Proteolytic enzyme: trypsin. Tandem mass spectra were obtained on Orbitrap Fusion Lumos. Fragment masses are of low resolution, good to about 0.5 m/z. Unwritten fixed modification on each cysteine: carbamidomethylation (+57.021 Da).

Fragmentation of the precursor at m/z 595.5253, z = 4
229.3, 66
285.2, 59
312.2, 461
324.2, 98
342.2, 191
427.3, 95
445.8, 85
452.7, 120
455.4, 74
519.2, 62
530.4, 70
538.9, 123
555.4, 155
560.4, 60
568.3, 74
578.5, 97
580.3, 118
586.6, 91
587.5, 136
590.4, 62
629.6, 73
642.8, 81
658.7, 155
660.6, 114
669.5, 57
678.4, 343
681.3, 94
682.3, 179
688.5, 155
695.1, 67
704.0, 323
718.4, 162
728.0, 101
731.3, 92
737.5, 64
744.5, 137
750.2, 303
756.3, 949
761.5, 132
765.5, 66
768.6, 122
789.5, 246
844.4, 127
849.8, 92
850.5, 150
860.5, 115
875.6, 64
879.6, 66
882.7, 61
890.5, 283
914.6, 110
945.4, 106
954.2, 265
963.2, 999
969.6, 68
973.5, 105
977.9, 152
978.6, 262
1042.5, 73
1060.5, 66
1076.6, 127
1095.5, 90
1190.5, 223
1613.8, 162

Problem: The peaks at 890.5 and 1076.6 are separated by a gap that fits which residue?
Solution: A residue mass of 186.1, that of tryptophan (W), matches the observed gap of 186.1.

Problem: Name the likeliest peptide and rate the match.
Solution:
1. IGFHPEYESENWTAYKDHR - very high, 99%

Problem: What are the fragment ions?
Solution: y15++ 963.2 | y18+++ 756.3 | y2+ 312.2 | y11++ 704.0 | y18-H2O+++ 750.2 | y7+ 890.5 | y6+ 789.5 | y9+ 1190.5 | y5+ 718.4 | y4+ 555.4 | b7+ 844.4 | y8+ 1076.6 | y8++ 538.9 | y12++ 768.6 | y10++ 660.6 | y14++ 914.6 | b8+ 973.5 | y3+ or a4+ 427.3 | b6+ 681.3 | y13++ 849.8 | y7++ 445.8 | b4+ 455.4 | b9-H2O+ 1042.5 | y11-H2O++ 695.1 | b9+ 1060.5

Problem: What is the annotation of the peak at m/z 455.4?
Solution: Peak at m/z 455.4, assigned b4+: the first 4 residues (IGFH), charge 1+.

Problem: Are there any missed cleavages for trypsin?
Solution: The count is 1, after K16.

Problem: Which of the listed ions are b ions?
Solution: b4, b6, b7, b8 and b9.

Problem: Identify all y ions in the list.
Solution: y2, y4, y5, y6, y7, y8, y9, y10, y11, y12, y13, y14, y15 and y18.